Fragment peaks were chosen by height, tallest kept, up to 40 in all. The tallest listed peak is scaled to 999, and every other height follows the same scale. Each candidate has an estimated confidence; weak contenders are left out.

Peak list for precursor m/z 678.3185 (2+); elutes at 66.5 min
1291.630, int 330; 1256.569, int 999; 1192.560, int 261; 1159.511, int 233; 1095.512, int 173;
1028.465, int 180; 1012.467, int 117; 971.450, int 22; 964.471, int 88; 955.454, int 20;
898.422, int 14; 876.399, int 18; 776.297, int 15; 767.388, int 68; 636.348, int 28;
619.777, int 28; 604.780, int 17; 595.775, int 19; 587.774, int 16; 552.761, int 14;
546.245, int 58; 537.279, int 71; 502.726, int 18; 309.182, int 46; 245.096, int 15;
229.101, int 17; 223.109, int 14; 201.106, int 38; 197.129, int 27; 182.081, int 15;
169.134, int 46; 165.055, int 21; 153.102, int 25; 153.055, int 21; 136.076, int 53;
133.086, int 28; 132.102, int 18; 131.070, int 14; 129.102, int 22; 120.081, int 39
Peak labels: 537.279 y4; 636.348 y5 +V; 767.388 y6 +M; 898.422 y7 +M; 955.454 y8 +G; 1012.467 y9 +G; 1159.511 y10 +M(+15.99); 1256.569 y11 +P; 197.129 b2 +VP; 595.775 b11++; 1095.512 y10-CH4SO; 1192.560 y11-CH4SO; 619.777 y11-H2O++; 169.134 a2; 245.096 int(PM(+15.99)); 120.081 F immonium
Best match: VPM(+15.99)GGMMVRQSF
Certainty: moderate, 70%
Competing matches: VPMGGM(+15.99)MVRQSF (very weak, 25%)
Localization is not certain.
From protein: Proteasome subunit beta type-6 (PSMB6, P28072)
Protein positions: 148-159

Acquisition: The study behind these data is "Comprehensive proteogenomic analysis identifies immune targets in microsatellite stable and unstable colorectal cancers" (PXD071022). The sample analysed here came from Homo sapiens. Sample conditions: material: primary tumor tissue (colon); clinical group: colorectal adenocarcinoma; extract: HLA class I peptides (W6/32 immunoprecipitation). Peptides analyzed as is, no protease digest. The mass spectrometer used for acquisition was Orbitrap Ascend.